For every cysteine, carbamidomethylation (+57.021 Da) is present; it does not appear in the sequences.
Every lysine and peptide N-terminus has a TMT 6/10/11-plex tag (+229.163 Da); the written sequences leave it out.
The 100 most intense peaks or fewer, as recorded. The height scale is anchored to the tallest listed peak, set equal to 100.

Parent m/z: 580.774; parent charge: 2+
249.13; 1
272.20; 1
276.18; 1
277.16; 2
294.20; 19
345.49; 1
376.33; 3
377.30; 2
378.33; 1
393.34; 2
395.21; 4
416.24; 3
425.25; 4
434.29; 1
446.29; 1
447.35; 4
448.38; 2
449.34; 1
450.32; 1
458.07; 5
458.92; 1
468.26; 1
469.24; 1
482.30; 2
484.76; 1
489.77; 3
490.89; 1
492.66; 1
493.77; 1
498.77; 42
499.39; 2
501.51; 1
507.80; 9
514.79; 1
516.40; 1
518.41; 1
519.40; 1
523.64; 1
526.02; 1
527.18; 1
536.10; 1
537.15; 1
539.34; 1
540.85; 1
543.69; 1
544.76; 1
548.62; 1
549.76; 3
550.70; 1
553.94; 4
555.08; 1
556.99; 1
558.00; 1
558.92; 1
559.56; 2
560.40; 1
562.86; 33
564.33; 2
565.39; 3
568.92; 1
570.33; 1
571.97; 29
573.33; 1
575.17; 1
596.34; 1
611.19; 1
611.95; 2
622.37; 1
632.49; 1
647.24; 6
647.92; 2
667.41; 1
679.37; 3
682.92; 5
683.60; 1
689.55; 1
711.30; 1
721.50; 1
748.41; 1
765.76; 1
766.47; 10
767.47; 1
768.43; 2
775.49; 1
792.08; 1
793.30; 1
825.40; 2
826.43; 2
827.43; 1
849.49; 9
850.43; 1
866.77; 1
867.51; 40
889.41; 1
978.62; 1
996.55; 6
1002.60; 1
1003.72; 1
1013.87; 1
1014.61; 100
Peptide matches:
- YGDGGSTFQ (prob. 99%)
Molecular formula: C48[13C]4H74N11[15N]O18 | Calculated mass: 1159.5349 Da | Intensity explained: 56% | Bond coverage: 6 of 8 | Precursor neutral mass: 1159.533 Da
Explained peaks:
1014.61	b8
867.51	b7
571.97	precursor-H2O^2
294.20	y2
766.47	b6
849.49	b7-H2O
996.55	b8-H2O
395.21	y3
565.39	b3
679.37	b5
393.34	b1
482.30	y4
277.16	y2-NH3
767.47	b6+i
850.43	b7-H2O+i

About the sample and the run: This one is from Homo sapiens. Experimental condition: run type: fraction series; strain: Jurkat; material: cells; health: T-cell acute lymphoblastic leukemia cell line; time: 4 hours; tmt channels: vehicle (DMSO) x3, ALV1 1 µM, ALV2 1 µM; fraction: 22. enzyme=trypsin. Fragmentation: CID; instrument: Orbitrap Fusion Lumos. Fragments were measured at unit resolution, so match them within 0.5 m/z.